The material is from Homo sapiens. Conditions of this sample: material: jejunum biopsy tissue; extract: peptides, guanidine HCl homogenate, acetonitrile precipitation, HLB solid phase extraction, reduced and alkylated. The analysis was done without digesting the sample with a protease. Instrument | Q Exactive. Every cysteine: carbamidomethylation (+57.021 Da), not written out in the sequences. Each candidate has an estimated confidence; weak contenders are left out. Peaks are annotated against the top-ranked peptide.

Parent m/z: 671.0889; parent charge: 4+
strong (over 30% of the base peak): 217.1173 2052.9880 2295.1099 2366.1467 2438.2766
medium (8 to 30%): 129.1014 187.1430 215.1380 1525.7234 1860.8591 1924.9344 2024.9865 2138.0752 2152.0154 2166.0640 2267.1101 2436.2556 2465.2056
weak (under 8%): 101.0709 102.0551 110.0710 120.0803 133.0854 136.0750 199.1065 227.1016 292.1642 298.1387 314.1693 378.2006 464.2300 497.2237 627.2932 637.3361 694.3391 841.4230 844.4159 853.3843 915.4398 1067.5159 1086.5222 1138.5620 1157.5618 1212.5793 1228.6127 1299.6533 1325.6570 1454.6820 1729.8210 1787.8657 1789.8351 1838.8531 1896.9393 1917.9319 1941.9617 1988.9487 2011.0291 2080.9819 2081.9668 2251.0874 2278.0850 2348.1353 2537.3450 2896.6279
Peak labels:
y2: 217.1173
b2: 215.1380
b3: 378.2006
b5: 637.3361
b7: 841.4230
b9: 1067.5159
b10: 1138.5620
b16: 1787.8657
b17: 1924.9344
b18: 2052.9880
b19: 2166.0640
b20: 2295.1099
b21: 2366.1467
b22: 2465.2056
y1-H2O: 102.0551
y2-H2O: 199.1065
b20-NH3: 2278.0850
b21-H2O: 2348.1353
a2: 187.1430
a17: 1896.9393
a18: 2024.9865
a19: 2138.0752
a20: 2267.1101
PE internal: 227.1016
YK internal: 292.1642
PEA internal: 298.1387
IEA internal: 314.1693
KMGF internal: 464.2300
immonium Q: 101.0709
immonium H: 110.0710
immonium F: 120.0803
immonium Y: 136.0750
Possible identities:
#1 TLYKMGFPEAASSFRTHQIEAVPT, near certain, 99%
Modified residues: none
Molecular formula: C121H185N31O36S
Precursor error: -2.0 ppm
Cleavages seen: 13 of 23
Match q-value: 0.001
From protein: Sterol carrier protein 2 (SCP2, P22307)
Protein's organism: Homo sapiens
Neutral mass: 2680.326 Da
Stretches of unproven order: T1-L2, K4-M5, G6-F7, P8-E9, A11-T16, P23-T24